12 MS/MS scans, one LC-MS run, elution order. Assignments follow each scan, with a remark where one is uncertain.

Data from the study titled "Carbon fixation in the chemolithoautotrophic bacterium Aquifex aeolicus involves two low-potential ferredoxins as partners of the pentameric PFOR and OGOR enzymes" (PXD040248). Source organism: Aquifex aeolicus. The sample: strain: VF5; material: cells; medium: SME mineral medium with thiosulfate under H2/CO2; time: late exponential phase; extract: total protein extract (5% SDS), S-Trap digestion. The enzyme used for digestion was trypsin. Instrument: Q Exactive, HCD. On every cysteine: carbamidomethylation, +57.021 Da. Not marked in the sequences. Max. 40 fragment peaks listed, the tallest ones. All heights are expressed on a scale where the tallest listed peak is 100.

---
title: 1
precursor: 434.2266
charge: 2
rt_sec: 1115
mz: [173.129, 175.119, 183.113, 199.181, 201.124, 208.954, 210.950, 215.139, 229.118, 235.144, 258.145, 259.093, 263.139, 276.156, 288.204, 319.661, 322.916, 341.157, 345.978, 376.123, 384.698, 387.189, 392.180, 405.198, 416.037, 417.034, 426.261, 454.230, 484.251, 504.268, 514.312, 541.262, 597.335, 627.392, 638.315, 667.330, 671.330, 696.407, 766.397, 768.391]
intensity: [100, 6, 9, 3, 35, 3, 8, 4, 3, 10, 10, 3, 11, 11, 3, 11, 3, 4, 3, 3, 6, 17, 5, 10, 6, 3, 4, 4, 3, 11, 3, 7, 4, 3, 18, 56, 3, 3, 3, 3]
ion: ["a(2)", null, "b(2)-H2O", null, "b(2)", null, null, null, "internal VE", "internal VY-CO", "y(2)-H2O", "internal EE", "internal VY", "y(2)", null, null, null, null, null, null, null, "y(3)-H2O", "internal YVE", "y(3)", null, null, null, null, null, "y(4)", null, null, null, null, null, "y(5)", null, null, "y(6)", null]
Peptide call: TVYVEEK 0.99

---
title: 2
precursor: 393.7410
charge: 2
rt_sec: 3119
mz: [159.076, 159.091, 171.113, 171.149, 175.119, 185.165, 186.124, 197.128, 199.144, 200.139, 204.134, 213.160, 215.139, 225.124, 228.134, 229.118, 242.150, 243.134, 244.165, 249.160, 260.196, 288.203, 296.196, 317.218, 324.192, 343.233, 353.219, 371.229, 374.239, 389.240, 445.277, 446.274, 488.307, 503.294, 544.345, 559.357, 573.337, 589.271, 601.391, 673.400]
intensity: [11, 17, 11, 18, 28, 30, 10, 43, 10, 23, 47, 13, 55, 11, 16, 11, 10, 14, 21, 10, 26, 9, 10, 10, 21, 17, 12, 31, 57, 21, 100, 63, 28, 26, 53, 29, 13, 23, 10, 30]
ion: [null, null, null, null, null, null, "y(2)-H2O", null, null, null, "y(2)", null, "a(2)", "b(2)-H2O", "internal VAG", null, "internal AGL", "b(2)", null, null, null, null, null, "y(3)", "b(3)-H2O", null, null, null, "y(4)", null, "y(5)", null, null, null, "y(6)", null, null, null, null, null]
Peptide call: ELVAGLGK 0.99

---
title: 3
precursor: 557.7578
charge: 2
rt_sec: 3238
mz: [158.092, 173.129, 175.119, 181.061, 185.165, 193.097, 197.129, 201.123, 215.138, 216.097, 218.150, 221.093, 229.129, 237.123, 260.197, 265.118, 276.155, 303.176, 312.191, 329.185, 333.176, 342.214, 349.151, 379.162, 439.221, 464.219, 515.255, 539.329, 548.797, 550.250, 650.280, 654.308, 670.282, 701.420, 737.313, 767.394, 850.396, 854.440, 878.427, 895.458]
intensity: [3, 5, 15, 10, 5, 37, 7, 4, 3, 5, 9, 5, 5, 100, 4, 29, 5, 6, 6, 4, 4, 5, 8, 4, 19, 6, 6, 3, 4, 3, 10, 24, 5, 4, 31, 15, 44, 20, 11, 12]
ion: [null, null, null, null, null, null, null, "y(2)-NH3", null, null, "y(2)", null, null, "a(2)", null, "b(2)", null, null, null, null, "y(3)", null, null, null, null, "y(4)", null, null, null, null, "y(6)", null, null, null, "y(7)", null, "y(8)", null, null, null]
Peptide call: TYLSGEMDAK 0.99

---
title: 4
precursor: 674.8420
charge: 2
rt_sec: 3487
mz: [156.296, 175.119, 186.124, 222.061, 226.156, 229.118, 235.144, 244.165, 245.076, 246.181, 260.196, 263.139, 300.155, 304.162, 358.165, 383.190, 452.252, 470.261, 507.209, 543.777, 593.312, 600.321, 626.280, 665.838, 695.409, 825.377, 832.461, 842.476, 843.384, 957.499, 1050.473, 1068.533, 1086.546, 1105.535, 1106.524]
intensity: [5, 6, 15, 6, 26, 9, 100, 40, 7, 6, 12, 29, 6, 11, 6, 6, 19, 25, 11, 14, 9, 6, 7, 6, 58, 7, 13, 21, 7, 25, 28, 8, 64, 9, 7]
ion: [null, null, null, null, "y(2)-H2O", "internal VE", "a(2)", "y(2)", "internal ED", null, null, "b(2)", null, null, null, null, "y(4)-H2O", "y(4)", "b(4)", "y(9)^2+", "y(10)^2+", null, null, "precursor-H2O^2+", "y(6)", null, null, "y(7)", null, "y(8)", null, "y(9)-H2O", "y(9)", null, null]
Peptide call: YVEDFPKPEPK 0.99

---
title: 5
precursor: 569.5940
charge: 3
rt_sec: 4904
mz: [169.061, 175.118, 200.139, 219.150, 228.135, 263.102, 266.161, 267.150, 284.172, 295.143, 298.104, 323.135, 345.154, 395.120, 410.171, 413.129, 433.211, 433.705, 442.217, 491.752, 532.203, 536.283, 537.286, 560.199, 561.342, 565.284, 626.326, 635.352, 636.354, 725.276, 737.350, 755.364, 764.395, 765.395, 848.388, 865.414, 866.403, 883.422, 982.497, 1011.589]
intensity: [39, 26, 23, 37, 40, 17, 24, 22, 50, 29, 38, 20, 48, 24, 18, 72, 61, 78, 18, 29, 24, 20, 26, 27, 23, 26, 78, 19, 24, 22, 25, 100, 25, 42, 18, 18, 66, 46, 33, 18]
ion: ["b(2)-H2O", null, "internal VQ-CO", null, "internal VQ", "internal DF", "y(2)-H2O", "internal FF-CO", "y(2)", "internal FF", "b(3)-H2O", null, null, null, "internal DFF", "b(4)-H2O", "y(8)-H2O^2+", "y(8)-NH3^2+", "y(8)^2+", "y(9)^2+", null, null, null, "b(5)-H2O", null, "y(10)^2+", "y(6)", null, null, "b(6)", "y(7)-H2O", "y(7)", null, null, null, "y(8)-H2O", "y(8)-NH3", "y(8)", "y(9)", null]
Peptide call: EGEDFFVQEGGEVHK 0.90

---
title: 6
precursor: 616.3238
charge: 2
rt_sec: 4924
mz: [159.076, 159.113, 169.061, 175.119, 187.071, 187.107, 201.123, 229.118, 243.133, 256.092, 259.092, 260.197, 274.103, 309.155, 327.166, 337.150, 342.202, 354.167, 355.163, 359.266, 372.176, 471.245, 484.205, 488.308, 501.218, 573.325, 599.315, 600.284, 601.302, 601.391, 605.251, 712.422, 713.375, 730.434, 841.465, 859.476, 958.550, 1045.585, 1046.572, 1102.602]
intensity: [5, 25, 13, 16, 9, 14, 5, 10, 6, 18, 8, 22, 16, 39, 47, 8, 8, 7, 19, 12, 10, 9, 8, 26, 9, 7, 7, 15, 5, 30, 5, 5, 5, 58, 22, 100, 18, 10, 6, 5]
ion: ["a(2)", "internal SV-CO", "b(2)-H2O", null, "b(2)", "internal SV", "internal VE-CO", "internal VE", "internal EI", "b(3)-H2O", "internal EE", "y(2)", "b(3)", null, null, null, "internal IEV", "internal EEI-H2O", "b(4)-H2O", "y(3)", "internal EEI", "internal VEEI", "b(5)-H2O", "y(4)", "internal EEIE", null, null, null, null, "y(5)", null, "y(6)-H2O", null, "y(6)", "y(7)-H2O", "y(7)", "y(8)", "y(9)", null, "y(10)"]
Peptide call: EGSVEEIEVIK 0.99

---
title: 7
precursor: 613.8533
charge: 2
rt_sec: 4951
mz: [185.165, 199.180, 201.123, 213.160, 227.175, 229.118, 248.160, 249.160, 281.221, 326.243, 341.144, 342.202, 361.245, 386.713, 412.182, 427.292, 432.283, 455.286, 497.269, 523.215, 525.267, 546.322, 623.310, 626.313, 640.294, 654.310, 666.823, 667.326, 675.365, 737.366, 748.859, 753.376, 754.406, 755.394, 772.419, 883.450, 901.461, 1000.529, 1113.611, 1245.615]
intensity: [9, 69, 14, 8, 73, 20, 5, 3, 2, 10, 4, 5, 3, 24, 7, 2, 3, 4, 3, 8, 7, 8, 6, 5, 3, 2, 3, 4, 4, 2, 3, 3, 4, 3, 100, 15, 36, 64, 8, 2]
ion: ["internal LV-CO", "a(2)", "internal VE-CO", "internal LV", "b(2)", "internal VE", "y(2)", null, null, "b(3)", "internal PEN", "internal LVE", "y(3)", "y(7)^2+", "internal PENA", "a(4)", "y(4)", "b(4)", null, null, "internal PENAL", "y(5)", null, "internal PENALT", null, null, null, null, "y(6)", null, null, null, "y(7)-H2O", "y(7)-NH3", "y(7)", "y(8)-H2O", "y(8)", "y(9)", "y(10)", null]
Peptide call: ILVEPENALTK 0.99

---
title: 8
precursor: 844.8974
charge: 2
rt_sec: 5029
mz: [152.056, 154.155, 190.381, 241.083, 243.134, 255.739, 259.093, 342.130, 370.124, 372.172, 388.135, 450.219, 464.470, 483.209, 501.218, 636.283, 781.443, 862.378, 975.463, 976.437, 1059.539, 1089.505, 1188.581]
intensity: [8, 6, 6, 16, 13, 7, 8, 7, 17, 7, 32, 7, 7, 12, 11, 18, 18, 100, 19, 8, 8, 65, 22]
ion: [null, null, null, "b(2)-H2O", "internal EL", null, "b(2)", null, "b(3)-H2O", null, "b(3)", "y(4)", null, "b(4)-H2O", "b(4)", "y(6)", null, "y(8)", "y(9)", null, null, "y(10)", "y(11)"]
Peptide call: EEELVNLPEGESSEK 0.99

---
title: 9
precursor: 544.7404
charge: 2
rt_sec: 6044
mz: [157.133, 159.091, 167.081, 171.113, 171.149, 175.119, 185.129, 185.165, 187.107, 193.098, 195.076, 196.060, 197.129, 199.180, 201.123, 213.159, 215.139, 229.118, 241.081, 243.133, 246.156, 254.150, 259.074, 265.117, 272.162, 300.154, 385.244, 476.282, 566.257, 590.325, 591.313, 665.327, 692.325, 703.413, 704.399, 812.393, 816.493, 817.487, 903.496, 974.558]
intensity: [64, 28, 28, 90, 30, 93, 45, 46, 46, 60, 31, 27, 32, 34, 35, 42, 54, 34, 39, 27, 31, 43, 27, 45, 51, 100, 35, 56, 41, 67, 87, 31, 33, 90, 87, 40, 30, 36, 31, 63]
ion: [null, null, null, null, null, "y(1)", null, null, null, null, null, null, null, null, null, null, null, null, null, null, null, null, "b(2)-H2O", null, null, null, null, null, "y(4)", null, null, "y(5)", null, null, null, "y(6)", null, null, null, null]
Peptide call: EM(+15.99)FVFEDR 0.90

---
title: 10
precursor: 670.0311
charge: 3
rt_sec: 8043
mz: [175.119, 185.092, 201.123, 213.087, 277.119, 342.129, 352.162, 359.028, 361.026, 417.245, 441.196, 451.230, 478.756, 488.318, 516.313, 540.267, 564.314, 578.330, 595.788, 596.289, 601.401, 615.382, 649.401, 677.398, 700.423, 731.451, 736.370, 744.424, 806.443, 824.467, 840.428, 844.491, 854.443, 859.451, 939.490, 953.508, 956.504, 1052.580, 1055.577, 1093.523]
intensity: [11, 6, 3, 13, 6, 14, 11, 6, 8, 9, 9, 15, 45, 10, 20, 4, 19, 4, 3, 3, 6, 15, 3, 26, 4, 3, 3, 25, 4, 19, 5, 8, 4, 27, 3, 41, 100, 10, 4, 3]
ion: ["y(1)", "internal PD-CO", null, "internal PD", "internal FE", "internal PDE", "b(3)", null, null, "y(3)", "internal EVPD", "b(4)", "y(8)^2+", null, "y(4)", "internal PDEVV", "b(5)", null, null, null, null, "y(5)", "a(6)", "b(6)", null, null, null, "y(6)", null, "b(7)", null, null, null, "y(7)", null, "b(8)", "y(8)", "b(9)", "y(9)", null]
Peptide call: VDHVLLFEVPDEVVIER 0.99

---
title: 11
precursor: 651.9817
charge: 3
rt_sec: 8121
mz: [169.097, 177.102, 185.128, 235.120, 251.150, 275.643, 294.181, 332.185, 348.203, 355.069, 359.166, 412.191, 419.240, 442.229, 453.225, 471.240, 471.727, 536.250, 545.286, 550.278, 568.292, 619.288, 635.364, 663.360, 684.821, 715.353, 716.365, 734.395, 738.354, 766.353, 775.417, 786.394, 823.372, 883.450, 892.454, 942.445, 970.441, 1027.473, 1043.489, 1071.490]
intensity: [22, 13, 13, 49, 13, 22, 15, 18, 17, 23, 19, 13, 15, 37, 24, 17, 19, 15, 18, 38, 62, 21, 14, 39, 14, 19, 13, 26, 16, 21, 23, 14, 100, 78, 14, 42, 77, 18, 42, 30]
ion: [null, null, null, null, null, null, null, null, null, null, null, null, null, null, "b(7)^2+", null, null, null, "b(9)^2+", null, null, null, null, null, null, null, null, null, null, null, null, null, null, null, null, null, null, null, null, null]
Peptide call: YNEIQEKLADQNFADR 0.45; or AFIRYFNMCRICFR 0.05
More than one peptide fits the precursor and some of the fragments.

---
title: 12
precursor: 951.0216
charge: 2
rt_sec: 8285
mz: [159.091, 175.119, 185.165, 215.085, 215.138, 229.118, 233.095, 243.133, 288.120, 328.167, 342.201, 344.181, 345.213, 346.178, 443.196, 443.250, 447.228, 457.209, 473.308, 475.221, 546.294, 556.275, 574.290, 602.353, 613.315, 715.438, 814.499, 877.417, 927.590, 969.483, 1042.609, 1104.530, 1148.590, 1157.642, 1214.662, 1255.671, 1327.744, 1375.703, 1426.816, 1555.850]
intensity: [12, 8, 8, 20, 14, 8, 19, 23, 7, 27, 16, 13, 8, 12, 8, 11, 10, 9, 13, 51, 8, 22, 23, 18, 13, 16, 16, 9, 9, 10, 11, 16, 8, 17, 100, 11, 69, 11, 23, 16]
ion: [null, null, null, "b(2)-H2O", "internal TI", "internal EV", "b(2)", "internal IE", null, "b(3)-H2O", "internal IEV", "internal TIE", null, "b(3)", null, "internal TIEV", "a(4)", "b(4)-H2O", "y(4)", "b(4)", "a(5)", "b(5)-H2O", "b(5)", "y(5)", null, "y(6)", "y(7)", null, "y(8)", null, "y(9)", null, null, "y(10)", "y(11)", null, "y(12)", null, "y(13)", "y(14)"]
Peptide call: MTIEVIGDDIVIEQVVK 0.99